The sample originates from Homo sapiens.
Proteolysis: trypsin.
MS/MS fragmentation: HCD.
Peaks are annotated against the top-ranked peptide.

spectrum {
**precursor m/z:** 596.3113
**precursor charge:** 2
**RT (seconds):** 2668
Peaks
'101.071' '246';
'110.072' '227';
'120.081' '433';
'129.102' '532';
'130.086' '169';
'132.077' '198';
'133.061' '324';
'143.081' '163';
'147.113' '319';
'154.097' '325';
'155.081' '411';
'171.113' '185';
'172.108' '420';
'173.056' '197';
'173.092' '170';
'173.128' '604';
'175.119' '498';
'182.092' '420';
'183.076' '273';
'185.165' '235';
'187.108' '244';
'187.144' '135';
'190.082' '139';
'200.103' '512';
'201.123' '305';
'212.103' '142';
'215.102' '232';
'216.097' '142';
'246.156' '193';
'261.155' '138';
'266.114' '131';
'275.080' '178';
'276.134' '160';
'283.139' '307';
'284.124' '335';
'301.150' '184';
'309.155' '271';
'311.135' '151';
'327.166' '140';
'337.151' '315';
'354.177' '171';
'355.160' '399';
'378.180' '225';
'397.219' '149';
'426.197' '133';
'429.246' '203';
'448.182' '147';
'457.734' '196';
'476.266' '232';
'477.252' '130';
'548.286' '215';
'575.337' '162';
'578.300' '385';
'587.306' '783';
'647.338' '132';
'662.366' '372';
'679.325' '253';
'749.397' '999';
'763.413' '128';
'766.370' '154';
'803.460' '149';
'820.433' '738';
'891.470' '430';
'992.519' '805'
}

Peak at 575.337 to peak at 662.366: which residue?
Gap: 87.029 | Match: serine (S) | Residue mass: 87.032

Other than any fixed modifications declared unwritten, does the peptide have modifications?
No modifications to list.

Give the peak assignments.
y1+ +R = 175.119, y2+ +A = 246.156, y4+ +MV = 476.266, y5+ +V = 575.337, y6+ +S = 662.366, y7+ +S = 749.397, y8+ +A = 820.433, y9+ +A = 891.470, y10+ +T = 992.519, b2+ +QA = 200.103, b3+ +T = 301.150, b2-H2O+ = 182.092, b2-NH3+ = 183.076, b3-H2O+ = 283.139, b3-NH3+ = 284.124, b4-H2O+ = 354.177, b4-NH3+ = 355.160, b5-NH3+ = 426.197, a1+ = 101.071, a2+ = 172.108, parent-H2O++ = 587.306, int(AA) = 143.081, int(AT-H2O) = 155.081, int(VA) = 171.113, int(AT) = 173.092, int(SV) = 187.108

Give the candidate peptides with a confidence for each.
QATAASSVMVAR
Certainty: 0.99

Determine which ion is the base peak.
m/z 749.397 corresponds to y7+, i.e. the last 7 residues (SSVMVAR), charge 1+.

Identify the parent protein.
tRNA-dihydrouridine(20) synthase [NAD(P)+]-like (DUS2, Q9NX74), residues 232 to 243.

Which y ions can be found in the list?
y1, y2, y4, y5, y6, y7, y8, y9 and y10.